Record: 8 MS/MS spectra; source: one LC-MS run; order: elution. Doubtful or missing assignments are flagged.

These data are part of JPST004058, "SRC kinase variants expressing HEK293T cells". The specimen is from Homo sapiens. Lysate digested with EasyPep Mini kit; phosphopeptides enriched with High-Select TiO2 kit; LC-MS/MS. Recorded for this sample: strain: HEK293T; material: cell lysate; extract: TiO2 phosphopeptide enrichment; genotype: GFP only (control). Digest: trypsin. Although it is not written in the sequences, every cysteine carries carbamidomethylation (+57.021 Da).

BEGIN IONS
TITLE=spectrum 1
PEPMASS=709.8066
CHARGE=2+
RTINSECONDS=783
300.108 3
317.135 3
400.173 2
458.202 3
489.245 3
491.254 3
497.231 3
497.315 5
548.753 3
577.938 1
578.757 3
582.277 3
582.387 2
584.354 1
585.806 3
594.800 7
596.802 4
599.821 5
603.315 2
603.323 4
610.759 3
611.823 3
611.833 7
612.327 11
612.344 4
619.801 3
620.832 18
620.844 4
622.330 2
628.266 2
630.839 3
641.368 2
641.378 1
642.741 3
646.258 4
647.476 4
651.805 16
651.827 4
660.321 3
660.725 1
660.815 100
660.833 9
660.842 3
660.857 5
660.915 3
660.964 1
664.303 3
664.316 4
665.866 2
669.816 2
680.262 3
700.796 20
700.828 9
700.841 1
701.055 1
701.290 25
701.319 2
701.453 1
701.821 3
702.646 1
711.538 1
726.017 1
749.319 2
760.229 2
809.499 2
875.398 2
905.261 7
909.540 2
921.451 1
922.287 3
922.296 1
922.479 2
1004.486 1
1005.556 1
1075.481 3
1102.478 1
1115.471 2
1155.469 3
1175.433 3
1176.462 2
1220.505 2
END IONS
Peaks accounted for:
- 300.108: b2-17
- 317.135: b2
- 400.173: b3-98
- 497.315: y4
- 584.354: y5
- 641.378: y6
- 660.815: precursor-98^2
- 680.262: b5-98
- 700.796: precursor-18^2
- 701.290: precursor-17^2
- 760.229: b5-18
- 905.261: b7-17
- 921.451: y8
- 922.287: b7
- 1004.486: y9-98
- 1102.478: y9
- 1175.433: b9
Potential peptides:
1. CRT[+79.9663]LS[+79.9663]GSPRPK [fairly high, 90%]
2. CRT[+79.9663]LSGS[+79.9663]PRPK [very low, 10%]
Chemical formula: C51H93N19O22P2S
Backbone bonds with an ion: 6 of 10

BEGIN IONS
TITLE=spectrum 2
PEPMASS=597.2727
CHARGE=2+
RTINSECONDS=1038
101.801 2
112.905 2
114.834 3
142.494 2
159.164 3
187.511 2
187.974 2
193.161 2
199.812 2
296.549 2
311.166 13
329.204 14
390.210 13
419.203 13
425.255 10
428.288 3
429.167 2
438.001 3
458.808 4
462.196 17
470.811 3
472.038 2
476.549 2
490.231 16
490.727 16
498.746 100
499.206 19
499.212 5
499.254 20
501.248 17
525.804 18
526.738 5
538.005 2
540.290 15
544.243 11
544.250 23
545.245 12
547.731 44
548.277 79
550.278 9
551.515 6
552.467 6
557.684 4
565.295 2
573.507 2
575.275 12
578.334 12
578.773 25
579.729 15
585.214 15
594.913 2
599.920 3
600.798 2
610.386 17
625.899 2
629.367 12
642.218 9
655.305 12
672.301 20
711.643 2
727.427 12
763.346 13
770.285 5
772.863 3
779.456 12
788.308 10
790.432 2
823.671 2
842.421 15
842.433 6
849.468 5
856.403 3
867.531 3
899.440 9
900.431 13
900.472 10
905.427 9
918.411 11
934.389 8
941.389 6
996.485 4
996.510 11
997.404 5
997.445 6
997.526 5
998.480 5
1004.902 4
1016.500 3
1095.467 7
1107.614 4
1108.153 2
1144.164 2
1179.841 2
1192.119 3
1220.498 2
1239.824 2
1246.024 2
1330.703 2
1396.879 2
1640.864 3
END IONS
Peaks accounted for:
- 311.166: b4
- 498.746: y10-98^2
- 499.206: y9^2
- 544.250: y5-98
- 547.731: y10^2
- 548.277: precursor-98^2
- 585.214: y4
- 642.218: y5
- 672.301: y6-98
- 770.285: y6
- 842.421: y8-98
- 899.440: y9-98
- 996.485: y10-98
- 997.404: y9
Potential peptides:
1. VPGGLQGS[+79.9663]QDR [high, 99%]
Chemical formula: C45H77N16O20P
Backbone bonds with an ion: 6 of 10

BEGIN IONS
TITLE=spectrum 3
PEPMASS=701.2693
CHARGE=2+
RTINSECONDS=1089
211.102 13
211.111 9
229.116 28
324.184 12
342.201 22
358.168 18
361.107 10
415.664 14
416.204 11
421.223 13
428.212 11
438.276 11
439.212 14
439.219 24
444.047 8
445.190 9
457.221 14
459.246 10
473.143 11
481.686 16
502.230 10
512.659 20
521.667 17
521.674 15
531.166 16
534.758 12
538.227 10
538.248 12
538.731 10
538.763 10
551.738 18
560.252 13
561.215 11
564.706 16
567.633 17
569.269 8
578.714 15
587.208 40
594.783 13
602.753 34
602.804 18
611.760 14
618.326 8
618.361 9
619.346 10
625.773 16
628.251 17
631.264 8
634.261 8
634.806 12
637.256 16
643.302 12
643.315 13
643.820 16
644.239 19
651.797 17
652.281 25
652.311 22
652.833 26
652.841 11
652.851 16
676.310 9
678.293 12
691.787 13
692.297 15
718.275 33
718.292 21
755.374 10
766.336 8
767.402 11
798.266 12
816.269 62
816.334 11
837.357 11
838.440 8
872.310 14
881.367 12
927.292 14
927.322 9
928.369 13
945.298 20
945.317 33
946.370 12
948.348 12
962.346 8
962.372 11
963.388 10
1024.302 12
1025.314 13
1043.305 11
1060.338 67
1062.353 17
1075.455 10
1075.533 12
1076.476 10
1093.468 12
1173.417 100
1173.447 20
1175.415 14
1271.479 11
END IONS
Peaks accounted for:
- 211.111: b2-18
- 229.116: b2
- 342.201: b3
- 439.219: b4-18
- 457.221: b4
- 481.686: y8-98^2
- 521.667: y8-18^2
- 538.227: y9-98^2
- 538.731: y9-98^2 13C
- 587.208: y9^2
- 652.281: precursor-98^2
- 718.292: y6-98
- 798.266: y6-18
- 816.269: y6
- 927.292: y7-18
- 945.317: y7
- 962.346: y8-98
- 1043.305: y8-17
- 1060.338: y8
- 1075.455: y9-98
- 1173.417: y9
Potential peptides:
1. EVLDEDT[+79.9663]DEEK [fairly high, 90%]
Chemical formula: C53H85N12O30P
Backbone bonds with an ion: 4 of 10

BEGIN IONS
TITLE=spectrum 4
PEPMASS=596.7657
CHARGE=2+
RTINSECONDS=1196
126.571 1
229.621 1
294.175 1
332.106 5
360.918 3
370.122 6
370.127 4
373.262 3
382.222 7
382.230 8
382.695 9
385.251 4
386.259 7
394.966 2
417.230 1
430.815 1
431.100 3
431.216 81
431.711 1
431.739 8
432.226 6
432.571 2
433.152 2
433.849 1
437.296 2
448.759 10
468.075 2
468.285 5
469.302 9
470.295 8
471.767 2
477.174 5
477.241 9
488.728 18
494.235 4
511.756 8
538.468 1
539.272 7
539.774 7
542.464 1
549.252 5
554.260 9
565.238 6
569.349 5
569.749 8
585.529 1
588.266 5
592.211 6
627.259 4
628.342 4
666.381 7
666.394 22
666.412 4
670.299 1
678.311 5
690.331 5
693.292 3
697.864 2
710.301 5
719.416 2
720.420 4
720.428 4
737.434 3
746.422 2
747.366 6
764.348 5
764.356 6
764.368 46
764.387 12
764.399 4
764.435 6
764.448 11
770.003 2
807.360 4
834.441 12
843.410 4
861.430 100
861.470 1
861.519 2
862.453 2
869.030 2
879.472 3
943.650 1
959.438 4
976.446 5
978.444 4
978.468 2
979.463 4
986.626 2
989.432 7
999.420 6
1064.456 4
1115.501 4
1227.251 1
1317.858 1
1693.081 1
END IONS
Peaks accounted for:
- 332.106: b3
- 382.230: y7-98^2
- 382.695: y6^2
- 385.251: y3
- 431.216: y7^2
- 468.285: y4-98
- 477.174: int(PPTT[+79.9663])
- 488.728: y8^2
- 549.252: y4-17
- 569.349: y5-98
- 627.259: b6
- 666.394: y6-98
- 710.301: b7-98
- 764.368: y6
- 807.360: b8-98
- 843.410: y7-18
- 861.430: y7
- 959.438: y8-17
- 976.446: y8
Potential peptides:
1. SEDPPTT[+79.9663]PIR [high, 98%]
Chemical formula: C47H78N13O21P
Backbone bonds with an ion: 5 of 9

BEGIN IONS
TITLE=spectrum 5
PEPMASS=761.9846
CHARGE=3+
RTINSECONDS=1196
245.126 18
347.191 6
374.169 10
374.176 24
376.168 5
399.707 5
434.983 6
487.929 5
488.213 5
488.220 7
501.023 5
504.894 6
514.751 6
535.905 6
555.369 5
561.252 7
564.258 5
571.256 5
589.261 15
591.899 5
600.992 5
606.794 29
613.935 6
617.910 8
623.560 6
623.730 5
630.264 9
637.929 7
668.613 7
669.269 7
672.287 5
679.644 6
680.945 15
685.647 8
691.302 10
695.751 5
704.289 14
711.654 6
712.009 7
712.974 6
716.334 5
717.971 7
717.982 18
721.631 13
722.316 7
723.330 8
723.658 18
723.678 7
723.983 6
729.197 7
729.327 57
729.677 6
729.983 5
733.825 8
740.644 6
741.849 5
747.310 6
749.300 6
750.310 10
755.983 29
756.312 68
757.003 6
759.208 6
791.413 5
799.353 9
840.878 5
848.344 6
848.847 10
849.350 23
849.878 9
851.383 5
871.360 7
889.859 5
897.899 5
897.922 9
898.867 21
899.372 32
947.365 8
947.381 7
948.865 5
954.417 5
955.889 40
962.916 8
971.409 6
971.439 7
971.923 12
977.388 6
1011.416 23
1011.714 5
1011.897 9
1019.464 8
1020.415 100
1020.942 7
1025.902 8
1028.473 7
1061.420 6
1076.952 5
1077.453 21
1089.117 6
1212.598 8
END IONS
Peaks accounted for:
- 374.176: b3
- 399.707: y7^2
- 488.220: b4
- 514.751: y9^2
- 571.256: b5-18
- 589.261: b5
- 606.794: y11^2
- 704.289: b6
- 729.327: precursor-98^3
- 741.849: y14-98^2
- 755.983: precursor-18^3
- 756.312: precursor-17^3
- 799.353: y15-98^2
- 848.344: y15^2
- 848.847: y15^2 13C
- 849.878: y16-98^2
- 889.859: y16-18^2
- 898.867: y16^2
- 899.372: b17-98^2
- 947.381: y17-17^2
- 955.889: y17^2
- 1011.416: y18-18^2
- 1011.897: y18-17^2
- 1020.415: y18^2
- 1076.952: y19^2
Potential peptides:
1. MLENTDNSS[+79.9663]PSTEHSQGLEK [medium, 75%]
2. MLENTDNS[+79.9663]SPSTEHSQGLEK [very low, 25%]

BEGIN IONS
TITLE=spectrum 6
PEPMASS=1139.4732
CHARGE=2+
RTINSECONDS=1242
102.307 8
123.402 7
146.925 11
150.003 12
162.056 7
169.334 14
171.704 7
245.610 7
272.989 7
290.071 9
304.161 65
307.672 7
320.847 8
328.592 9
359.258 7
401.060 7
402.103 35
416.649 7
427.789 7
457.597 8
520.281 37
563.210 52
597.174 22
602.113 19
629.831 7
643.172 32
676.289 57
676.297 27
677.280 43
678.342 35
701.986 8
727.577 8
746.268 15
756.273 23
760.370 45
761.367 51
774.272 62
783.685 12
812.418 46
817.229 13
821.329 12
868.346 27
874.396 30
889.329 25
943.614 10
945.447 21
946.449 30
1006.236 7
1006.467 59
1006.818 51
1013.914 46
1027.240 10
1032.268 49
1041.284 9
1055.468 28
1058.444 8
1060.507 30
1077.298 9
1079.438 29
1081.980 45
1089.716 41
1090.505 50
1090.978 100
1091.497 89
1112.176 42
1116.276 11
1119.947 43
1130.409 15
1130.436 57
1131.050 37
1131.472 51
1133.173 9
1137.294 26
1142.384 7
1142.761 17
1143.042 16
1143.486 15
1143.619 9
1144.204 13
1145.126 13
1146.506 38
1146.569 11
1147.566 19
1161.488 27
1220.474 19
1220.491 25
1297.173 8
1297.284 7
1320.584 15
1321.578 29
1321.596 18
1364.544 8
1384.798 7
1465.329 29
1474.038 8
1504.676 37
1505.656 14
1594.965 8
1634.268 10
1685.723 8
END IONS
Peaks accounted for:
- 402.103: b3
- 563.210: b6-98
- 643.172: b6-18
- 676.297: b7-98
- 746.268: a7
- 756.273: b7-18
- 760.370: y10
- 774.272: b7
- 874.396: y11
- 945.447: y12
- 1013.914: y24-17^2
- 1090.505: precursor-98^2
- 1146.506: y15
- 1320.584: y17
- 1321.596: y17 13C
- 1504.676: y19
Potential peptides:
1. AYS[+79.9663]GSDLPSSSSGGANGTAGGGGGAR [medium, 70%]
2. AYSGS[+79.9663]DLPSSSSGGANGTAGGGGGAR [very low, 10%]
3. AY[+79.9663]SGSDLPSSSSGGANGTAGGGGGAR [very low, 5%]

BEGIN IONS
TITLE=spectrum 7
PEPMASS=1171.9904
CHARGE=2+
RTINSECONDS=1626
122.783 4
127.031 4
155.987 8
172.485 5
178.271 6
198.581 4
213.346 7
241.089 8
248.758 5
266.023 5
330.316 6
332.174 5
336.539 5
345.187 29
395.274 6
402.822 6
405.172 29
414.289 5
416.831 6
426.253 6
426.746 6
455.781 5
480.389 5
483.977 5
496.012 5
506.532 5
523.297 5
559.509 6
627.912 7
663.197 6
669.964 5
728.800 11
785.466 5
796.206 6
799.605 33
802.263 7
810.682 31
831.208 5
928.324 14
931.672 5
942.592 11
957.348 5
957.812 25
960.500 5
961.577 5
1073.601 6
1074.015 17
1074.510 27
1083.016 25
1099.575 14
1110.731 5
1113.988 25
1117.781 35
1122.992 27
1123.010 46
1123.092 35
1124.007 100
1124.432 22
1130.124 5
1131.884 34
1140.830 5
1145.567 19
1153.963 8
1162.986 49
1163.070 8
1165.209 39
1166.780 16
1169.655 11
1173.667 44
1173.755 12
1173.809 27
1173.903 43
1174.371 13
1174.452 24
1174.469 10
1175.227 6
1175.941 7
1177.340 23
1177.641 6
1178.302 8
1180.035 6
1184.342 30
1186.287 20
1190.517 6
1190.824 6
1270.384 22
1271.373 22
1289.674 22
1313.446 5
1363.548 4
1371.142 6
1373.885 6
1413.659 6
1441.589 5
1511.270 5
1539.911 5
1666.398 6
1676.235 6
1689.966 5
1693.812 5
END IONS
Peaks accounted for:
- 345.187: b3
- 960.500: y10
- 1073.601: y11
- 1122.992: precursor-98^2
- 1162.986: precursor-18^2
- 1270.384: b10
- 1289.674: y13
Potential peptides:
1. RTSS[+79.9663]TCS[+79.9663]NESLSVGGTSVTPR [very low, 20%]
2. RTSST[+79.9663]CS[+79.9663]NESLSVGGTSVTPR [very low, 5%]
3. RTS[+79.9663]STCS[+79.9663]NESLSVGGTSVTPR [very low, 5%]
4. RTSS[+79.9663]T[+79.9663]CSNESLSVGGTSVTPR [very low, 5%]

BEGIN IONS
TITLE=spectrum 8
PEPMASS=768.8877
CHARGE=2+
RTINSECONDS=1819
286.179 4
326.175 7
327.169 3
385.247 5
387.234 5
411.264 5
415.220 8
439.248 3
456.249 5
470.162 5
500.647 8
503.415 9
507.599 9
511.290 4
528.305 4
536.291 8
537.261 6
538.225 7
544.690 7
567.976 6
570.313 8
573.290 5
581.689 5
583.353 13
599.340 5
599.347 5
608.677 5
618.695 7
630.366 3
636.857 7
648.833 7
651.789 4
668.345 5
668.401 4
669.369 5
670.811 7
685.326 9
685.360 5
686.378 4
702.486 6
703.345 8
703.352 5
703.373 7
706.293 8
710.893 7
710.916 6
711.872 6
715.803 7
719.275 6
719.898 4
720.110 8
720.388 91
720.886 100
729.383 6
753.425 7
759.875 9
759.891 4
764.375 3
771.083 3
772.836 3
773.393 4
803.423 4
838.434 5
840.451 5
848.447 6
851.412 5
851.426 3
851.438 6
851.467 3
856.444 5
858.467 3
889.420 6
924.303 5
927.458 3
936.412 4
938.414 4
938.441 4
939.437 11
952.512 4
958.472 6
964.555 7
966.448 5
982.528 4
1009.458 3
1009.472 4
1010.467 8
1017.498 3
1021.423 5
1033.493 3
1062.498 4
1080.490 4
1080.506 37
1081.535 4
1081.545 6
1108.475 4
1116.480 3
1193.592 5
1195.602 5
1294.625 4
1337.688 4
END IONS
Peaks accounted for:
- 326.175: b3-18
- 415.220: int(ETIA)
- 439.248: b4-18
- 456.249: y9-98^2
- 528.305: b5
- 583.353: y5
- 599.340: b6
- 686.378: b7
- 703.345: y13-18^2
- 719.898: precursor-98^2
- 753.425: y7-98
- 759.875: precursor-18^2
- 764.375: y6
- 773.393: b8
- 840.451: y8-98
- 851.412: y7
- 856.444: b9-98
- 936.412: b9-18
- 938.441: y8
- 982.528: y10-98
- 1009.472: y9
- 1062.498: y10-18
- 1080.506: y10
- 1193.592: y11
- 1294.625: y12
Potential peptides:
1. IETIAASST[+79.9663]PTPIR [medium, 80%]
2. IETIAASS[+79.9663]TPTPIR [very low, 15%]